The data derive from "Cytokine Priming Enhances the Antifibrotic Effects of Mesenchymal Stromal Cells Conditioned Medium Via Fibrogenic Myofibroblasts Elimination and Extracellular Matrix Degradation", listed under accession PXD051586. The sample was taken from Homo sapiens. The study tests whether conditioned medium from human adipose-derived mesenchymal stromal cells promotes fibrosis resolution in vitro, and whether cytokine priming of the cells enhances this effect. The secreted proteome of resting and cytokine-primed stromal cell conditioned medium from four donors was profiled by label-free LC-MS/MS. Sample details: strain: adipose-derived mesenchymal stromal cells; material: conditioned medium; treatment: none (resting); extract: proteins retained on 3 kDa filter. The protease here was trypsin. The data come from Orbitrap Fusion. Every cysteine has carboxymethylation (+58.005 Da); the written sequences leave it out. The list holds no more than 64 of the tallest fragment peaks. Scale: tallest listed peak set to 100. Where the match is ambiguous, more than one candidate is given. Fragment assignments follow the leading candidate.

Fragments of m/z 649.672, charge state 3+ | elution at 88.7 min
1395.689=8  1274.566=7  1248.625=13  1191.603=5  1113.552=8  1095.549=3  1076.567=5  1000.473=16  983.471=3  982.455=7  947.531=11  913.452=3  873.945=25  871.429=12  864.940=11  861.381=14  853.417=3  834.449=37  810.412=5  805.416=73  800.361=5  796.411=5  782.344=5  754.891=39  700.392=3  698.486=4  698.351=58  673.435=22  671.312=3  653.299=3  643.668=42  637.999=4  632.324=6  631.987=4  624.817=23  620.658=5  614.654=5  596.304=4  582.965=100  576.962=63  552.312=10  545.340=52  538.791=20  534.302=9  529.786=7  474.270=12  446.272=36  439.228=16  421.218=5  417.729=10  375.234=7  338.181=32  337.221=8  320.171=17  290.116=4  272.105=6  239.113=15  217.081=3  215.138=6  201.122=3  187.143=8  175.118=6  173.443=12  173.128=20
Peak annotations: y1 at 175.118; y3 at 375.234; y4 at 446.272; y5 at 545.340; y6 at 673.435; y6²⁺ at 337.221; y7 at 834.449; y7²⁺ at 417.729; y8 at 947.531; y8²⁺ at 474.270; y9 at 1076.567; y9²⁺ at 538.791; y10 at 1191.603; y10²⁺ at 596.304; y11 at 1248.625; y11²⁺ at 624.817; y12 at 1395.689; y12²⁺ at 698.351; y13²⁺ at 754.891; y14²⁺ at 805.416; y15²⁺ at 873.945; y15³⁺ at 582.965; y16³⁺ at 620.658; b2 at 201.122; b3 at 338.181; b4 at 439.228; b5 at 552.312; b8 at 871.429; b9 at 1000.473; b10 at 1113.552; b11 at 1274.566; y9-H2O²⁺ at 529.786; y14-H2O²⁺ at 796.411; y15-H2O²⁺ at 864.940; b3-H2O at 320.171; b4-H2O at 421.218; b5-H2O at 534.302; b8-H2O at 853.417; b9-H2O at 982.455; b10-H2O at 1095.549; a2 at 173.128; prec-H2O³⁺ at 643.668; int(TL-CO) at 187.143; int(TL) at 215.138; int(HT) at 239.113; int(CK) at 290.116
Top candidate: SLHTLFGDELCKVASLR, probability 99%
Mods: only the fixed ones
Elemental formula: C85H139N23O27S
Monoisotopic mass: 1945.9931 Da
Explained intensity: 85%
Cleavages seen: 15 of 16
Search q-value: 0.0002
Protein: Albumin (ALB, P02769)
Protein positions: 89-105
Organism: Bos taurus
Measured neutral mass: 1945.994 Da